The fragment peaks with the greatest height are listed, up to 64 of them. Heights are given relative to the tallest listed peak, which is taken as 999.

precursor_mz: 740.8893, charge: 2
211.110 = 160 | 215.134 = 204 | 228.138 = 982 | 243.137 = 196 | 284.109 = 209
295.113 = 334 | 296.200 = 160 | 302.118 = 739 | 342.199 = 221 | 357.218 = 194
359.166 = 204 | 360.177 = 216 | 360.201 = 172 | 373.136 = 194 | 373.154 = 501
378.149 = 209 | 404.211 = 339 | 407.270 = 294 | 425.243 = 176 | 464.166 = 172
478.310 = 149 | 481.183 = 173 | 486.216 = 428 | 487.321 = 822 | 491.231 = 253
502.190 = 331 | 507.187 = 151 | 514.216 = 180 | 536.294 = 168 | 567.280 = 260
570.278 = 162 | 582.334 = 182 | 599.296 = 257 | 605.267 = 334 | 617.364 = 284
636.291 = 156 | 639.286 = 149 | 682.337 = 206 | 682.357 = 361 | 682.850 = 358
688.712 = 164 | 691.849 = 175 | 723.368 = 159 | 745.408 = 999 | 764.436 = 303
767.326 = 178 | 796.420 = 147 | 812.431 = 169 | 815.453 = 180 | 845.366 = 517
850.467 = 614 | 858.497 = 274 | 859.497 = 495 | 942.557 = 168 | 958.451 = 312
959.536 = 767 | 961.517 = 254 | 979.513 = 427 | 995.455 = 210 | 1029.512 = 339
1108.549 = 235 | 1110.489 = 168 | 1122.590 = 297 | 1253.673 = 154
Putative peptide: VQMYTIEENLLK (confidence 99%)
Formula: C66H109N15O21S
Matched intensity: 32%
Cleavages seen: 6 of 11
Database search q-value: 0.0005
Precursor neutral mass: 1479.764 Da
Residues the ladder does not order: V1-Q2, N9-K12
Assignments:
| m/z | ion |
|---|---|
| 211.110 | b2-NH3 |
| 228.138 | b2 |
| 373.136 | int EEN |
| 486.216 | int IEEN |
| 487.321 | y4 |
| 605.267 | b5-H2O |
| 682.357 | y11-H2O²⁺ |
| 682.850 | y11-NH3²⁺ |
| 745.408 | y6 |
| 858.497 | y7 |
| 959.536 | y8 |
| 1122.590 | y9 |

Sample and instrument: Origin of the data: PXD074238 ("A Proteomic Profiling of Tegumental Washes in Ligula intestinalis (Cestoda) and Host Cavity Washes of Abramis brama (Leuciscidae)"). Washes in PBS with protease inhibitors; SDS lysis, TCEP reduction, chloroacetamide alkylation, S-Trap trypsin digestion; nano-LC on Aurora C18 column, 70-min gradient; timsTOF Pro positive-mode DDA-PASEF. Experimental condition: extract: PBS wash with protease inhibitors. Protease for the digest: trypsin. Which instrument? timsTOF Pro.